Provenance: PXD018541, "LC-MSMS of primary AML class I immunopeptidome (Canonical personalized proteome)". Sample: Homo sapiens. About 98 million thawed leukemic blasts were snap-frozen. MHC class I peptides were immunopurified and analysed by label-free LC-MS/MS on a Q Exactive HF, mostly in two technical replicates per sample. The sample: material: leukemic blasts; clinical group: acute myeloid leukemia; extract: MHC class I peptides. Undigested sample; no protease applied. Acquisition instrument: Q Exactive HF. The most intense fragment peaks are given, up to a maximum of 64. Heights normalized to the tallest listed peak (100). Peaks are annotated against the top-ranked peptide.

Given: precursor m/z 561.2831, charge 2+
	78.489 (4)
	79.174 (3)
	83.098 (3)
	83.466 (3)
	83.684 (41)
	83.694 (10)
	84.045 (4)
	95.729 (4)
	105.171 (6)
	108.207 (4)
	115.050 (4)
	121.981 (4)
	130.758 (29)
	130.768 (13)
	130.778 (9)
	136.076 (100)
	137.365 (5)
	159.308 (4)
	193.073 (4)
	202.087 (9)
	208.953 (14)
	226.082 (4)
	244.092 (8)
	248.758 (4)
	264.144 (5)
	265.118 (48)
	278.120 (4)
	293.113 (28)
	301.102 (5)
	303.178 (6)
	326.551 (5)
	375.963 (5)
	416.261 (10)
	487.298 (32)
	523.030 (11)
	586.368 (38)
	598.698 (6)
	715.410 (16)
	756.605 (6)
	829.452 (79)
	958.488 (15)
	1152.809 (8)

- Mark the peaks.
  m/z 136.076: Imm-Y
m/z 829.452: y7
m/z 265.118: a2
m/z 586.368: y5
m/z 487.298: y4
m/z 293.113: b2
m/z 715.410: y6
m/z 958.488: y8
m/z 416.261: y3
m/z 244.092: int. EN
m/z 303.178: y2
m/z 226.082: int. EN-H2O
m/z 84.045: Imm-E-H2O

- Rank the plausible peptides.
  - YENEVALRQ: 99%

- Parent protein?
  Keratin, type I cytoskeletal 10 (KRT10, P13645), residues 238 to 246.

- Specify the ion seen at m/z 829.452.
  At m/z 829.452 the ion is y7, which denotes the last 7 residues (NEVALRQ), charge 1+.